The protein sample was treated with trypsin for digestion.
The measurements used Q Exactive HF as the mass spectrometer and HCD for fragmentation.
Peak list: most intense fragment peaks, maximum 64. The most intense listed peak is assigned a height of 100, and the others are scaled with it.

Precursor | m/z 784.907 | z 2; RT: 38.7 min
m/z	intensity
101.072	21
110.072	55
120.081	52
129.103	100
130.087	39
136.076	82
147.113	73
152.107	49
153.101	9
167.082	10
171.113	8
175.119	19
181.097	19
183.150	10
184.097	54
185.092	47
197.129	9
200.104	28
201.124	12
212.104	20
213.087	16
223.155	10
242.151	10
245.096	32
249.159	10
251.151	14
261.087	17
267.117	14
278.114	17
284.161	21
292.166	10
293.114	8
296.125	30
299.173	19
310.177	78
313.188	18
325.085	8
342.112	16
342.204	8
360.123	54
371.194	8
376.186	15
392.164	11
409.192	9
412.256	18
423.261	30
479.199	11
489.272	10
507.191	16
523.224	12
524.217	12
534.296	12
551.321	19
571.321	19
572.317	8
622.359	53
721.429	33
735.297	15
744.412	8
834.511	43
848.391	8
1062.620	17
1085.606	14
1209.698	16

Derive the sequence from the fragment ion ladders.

A neutral mass of 1567.799 Da follows from the precursor at m/z 784.907 with charge 2+.

Series: y; read from: C-terminus; start: water plus a proton (19.018):
y1 147.113: +128.095 = K
y2 310.177: +163.064 = Y
y3 423.261: +113.084 = L/I
y4 551.321: +128.060 = Q
y5 622.359: +71.038 = A
y6 721.429: +99.070 = V
y7 834.511: +113.082 = L/I
y ion 1062.620: +228.109 = possibly D + L/I, or E + V, or M + P
y ion 1209.698: +147.078 = F
How far from the last y ion to MH+? 359.11 = a gap (residues unknown)

b series, N-terminal residue first, counted from a proton (1.007):
b2 213.087: +212.080 = possibly D + P
b3 360.123: +147.036 = M(+15.99)
b4 507.191: +147.068 = F
b ion 735.297: +228.106 = possibly D + L/I, or E + V, or M + P
b ion 848.391: +113.094 = L/I

What the steps support is {212.080}M(+15.99)F{228.106}LVAQLYK; they leave the rest open. Leu and Ile weigh the same, so both are written L.

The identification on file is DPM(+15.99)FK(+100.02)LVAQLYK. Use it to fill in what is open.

The gap of 212.080 is DP, calculated 212.080.
The gap of 228.106 is K(+100.02), calculated 228.111.
Calculated mass 1567.796 Da; observed 1567.799 Da.

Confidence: 0.99
Ion assignments: imm(Q) = 101.072, imm(F) = 120.081, y1-H2O = 129.103, y1-NH3 = 130.087, imm(Y) = 136.076, y1 = 147.113, internal VA = 171.113, a2 = 185.092, internal AQ = 200.104, b2 = 213.087, internal QL = 242.151, internal PM(+15.99) = 245.096, y2-H2O = 292.166, b3-CH4SO = 296.125, internal VAQ = 299.173, y2 = 310.177, internal AQL = 313.188, b3-H2O = 342.112, internal K(+100.02)L = 342.204, b3 = 360.123, internal FK(+100.02) = 376.186, internal PM(+15.99)F = 392.164, internal LVAQ = 412.256, y3 = 423.261, a4 = 479.199, internal FK(+100.02)L = 489.272, b4 = 507.191, internal M(+15.99)FK(+100.02) = 523.224, y4-NH3 = 534.296, y4 = 551.321, y5 = 622.359, y6 = 721.429, b5 = 735.297, y7 = 834.511, b6 = 848.391, y8 = 1062.620, y9 = 1209.698